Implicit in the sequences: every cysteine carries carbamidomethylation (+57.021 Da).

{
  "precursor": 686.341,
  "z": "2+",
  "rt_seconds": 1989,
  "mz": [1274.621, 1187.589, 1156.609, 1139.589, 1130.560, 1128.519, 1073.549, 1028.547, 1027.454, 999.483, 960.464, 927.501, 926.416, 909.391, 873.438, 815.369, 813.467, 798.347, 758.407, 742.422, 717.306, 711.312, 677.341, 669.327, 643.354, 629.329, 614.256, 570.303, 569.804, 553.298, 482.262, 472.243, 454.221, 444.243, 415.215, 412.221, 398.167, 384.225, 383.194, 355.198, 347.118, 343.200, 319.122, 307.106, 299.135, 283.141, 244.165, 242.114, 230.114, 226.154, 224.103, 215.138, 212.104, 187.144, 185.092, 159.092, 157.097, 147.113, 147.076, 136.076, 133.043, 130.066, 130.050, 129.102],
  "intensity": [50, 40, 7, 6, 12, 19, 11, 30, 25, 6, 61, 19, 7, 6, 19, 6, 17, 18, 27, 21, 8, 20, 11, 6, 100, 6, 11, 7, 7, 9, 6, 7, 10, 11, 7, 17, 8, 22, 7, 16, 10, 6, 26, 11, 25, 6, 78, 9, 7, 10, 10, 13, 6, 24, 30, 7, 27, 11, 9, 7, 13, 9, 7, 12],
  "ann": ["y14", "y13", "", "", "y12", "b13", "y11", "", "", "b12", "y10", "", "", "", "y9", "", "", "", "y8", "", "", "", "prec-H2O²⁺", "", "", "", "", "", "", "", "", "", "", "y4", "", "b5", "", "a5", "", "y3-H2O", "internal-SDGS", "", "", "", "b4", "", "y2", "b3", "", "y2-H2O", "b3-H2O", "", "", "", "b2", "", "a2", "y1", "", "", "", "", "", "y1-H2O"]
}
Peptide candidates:
1) PSGGLSDGSGLAEPK	0.99
Explained intensity: 50%; Cleavages seen: 11 of 14; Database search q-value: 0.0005; Organism: Aspergillus oryzae; Termini: one end was not made by the enzyme; Order not fixed by the main ion series: G8-L11

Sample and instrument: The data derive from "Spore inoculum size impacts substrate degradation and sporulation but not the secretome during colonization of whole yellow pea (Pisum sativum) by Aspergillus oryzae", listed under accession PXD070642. Species in the dataset: Lathyrus oleraceus and Aspergillus oryzae RIB40. The peptides result from digestion with trypsin. The instrument was Orbitrap Exploris 480.